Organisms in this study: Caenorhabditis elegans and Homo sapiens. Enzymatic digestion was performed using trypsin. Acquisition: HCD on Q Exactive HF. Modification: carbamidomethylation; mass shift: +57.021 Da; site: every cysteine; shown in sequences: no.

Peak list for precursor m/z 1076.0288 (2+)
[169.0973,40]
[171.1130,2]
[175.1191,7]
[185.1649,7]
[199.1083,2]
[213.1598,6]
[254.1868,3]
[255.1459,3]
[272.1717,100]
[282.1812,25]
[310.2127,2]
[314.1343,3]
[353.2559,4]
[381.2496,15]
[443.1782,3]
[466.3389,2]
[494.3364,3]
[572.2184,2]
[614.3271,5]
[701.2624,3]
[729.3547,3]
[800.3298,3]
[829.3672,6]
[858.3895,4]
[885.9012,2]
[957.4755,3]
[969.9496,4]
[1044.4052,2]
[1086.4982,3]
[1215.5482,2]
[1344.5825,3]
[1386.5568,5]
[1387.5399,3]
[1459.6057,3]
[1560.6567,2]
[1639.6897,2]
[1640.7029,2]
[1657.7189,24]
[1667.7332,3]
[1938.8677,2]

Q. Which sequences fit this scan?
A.
#1 VIPALPTDEEEVEDLNDPR (prob. 99%)

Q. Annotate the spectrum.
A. 175.1191 y1, 272.1717 y2, 614.3271 y5, 729.3547 y6, 858.3895 y7, 957.4755 y8, 1086.4982 y9, 1215.5482 y10, 1344.5825 y11, 1459.6057 y12, 1560.6567 y13, 1657.7189 y14, 829.3672 y14++, 885.9012 y15++, 1938.8677 y17, 969.9496 y17++, 213.1598 b2, 310.2127 b3, 381.2496 b4, 494.3364 b5, 255.1459 y2-NH3, 1639.6897 y14-H2O, 1640.7029 y14-NH3, 185.1649 a2, 353.2559 a4, 466.3389 a5, 169.0973 int. PA, 171.1130 int. PT-CO, 199.1083 int. PT, 282.1812 int. IPA, 314.1343 int. PTD, 443.1782 int. PTDE, 572.2184 int. PTDEE, 701.2624 int. PTDEEE